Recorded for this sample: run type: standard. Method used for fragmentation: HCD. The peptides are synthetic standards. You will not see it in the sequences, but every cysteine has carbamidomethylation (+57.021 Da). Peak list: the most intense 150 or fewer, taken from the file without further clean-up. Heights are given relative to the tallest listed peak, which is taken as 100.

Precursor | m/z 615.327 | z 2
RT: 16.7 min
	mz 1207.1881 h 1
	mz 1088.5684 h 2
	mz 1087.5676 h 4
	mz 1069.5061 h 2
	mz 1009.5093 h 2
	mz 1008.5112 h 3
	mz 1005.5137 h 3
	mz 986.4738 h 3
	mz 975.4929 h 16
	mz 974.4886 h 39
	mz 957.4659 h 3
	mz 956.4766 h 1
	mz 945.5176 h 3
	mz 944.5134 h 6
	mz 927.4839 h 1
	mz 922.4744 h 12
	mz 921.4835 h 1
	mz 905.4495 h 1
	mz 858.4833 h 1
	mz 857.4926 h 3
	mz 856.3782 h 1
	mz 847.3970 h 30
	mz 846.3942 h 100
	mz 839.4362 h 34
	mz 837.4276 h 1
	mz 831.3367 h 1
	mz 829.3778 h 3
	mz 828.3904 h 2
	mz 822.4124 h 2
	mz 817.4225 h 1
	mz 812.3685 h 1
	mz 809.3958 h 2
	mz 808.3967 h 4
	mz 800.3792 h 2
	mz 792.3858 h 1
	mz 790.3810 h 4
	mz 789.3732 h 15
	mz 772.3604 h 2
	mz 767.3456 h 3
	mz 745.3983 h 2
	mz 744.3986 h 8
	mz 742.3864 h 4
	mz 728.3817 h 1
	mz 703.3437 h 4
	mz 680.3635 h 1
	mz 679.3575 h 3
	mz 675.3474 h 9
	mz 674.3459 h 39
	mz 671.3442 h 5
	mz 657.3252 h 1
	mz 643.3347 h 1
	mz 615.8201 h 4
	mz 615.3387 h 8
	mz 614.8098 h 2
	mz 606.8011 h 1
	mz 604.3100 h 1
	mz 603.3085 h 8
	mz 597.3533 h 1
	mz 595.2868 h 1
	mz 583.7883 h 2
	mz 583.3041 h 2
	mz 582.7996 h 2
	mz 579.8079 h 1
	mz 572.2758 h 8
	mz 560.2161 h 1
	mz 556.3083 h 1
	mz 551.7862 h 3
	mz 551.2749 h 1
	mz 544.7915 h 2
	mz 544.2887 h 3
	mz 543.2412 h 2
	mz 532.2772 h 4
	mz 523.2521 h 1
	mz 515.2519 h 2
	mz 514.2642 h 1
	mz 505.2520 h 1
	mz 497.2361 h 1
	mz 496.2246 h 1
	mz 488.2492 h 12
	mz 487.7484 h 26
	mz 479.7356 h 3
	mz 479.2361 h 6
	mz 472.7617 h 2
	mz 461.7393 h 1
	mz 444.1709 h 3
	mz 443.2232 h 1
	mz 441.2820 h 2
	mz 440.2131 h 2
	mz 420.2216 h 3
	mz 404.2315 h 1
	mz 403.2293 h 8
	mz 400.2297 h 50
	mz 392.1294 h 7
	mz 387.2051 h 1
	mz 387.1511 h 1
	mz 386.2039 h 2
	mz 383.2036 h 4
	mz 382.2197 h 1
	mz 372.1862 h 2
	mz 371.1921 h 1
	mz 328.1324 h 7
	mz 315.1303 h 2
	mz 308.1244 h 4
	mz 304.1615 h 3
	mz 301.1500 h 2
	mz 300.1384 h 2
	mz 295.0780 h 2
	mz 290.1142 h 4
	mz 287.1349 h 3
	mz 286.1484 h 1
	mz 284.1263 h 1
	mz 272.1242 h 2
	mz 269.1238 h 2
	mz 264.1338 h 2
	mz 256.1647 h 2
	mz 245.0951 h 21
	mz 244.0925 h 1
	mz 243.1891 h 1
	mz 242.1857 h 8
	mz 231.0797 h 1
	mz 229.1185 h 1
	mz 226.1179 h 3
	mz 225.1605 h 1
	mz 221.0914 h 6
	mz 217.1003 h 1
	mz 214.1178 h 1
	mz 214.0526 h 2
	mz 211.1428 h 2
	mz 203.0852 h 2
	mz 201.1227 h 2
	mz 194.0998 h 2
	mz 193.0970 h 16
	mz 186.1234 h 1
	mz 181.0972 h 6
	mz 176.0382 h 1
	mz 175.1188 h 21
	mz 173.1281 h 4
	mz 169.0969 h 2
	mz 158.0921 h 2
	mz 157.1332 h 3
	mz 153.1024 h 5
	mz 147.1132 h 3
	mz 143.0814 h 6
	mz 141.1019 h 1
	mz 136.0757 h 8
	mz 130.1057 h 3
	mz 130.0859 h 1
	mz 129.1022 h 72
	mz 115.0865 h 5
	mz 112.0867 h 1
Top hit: AAIKGDAAEVER [99%]
Modifications: none
Formula: C51H88N16O19
Explained intensity: 49%
Bond coverage: 11 of 11
Stretches of unproven order: none
Peak annotations: imm R-NH3 112.0867, a2 115.0865, b2 143.0814, y1-NH3 158.0921, y1 175.1188, int(KG) 186.1234, int(EV-CO) 201.1227, int(EV) 229.1185, int(IK) 242.1857, int(IK)+i 243.1891, int(GDA) 244.0925, b3 256.1647, int(AAE) 272.1242, y2-H2O 286.1484, y2-NH3 287.1349, int(KGD) 301.1500, y2 304.1615, int(GDAA) 315.1303, int(AAEV) 371.1921, int(KGDA) 372.1862, y3-NH3 386.2039, int(DAAE) 387.1511, y3-NH3+i 387.2051, y3 403.2293, y3+i 404.2315, b5 441.2820, y9-NH3^2 479.2361, y9-NH3^2+i 479.7356, y9^2 487.7484, y9^2+i 488.2492, y4-H2O 514.2642, y4 532.2772, y10^2 544.2887, y10^2+i 544.7915, b6 556.3083, y11^2 579.8079, y5 603.3085, y5+i 604.3100, y6-NH3 657.3252, y6 674.3459, y6+i 675.3474, y7 789.3732, y7+i 790.3810, y8-H2O 828.3904, y8 846.3942, y8+i 847.3970, y9-H2O 956.4766, y9-NH3 957.4659, y9 974.4886, y9+i 975.4929, y10 1087.5676, y10+i 1088.5684